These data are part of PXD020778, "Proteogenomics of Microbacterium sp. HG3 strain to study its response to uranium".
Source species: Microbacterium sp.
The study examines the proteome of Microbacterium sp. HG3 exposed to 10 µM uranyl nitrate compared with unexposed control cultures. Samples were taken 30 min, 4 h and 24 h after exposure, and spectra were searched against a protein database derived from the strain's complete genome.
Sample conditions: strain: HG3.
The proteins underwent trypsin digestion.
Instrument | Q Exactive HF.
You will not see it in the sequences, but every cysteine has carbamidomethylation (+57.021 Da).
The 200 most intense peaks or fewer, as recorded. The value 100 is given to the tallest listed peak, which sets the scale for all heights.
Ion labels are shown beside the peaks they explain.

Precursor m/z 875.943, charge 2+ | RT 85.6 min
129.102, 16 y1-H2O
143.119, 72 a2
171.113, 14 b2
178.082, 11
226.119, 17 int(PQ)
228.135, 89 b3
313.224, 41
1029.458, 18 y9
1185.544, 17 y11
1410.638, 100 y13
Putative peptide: GLGIPQGVLDSYTMDGK - fairly high, 90%
PTMs: none
Molecular formula: C76H123N19O26S
Calculated mass: 1749.8607 Da
Share of listed intensity explained: 87%
Residues the ladder does not order: G1-L2, P5-Q6, G7-V8, L9-K17